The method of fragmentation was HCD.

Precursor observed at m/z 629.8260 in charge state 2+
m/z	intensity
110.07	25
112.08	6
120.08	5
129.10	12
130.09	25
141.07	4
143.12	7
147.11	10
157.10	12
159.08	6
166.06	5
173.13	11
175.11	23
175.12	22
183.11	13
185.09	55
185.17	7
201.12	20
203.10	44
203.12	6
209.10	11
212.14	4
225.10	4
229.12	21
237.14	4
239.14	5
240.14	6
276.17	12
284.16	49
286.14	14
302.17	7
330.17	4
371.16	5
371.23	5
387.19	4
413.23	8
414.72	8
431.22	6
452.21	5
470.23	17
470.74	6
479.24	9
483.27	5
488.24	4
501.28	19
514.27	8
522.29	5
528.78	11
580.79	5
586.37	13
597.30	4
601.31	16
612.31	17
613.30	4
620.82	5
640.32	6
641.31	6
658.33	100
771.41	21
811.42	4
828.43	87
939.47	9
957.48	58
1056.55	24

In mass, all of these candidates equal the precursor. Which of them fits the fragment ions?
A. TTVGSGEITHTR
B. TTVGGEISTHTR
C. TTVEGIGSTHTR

C. b and y ions with a match: 10 for A, 12 for B and 15 for C.

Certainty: 99%
Identified fragments:
mz,ion
175.12,y1
276.17,y2
413.23,y3
514.27,y4
771.41,y7
828.43,y8
414.72,y8++
957.48,y9
479.24,y9++
1056.55,y10
528.78,y10++
203.10,b2
302.17,b3
431.22,b4
488.24,b5
939.47,y9-H2O
185.09,b2-H2O
284.16,b3-H2O
175.11,a2
620.82,prec-H2O++
173.13,internal TV-CO
183.11,internal TV-H2O
201.12,internal TV
229.12,internal VE
286.14,internal VEG
330.17,internal TVE
387.19,internal TVEG
110.07,Imm-H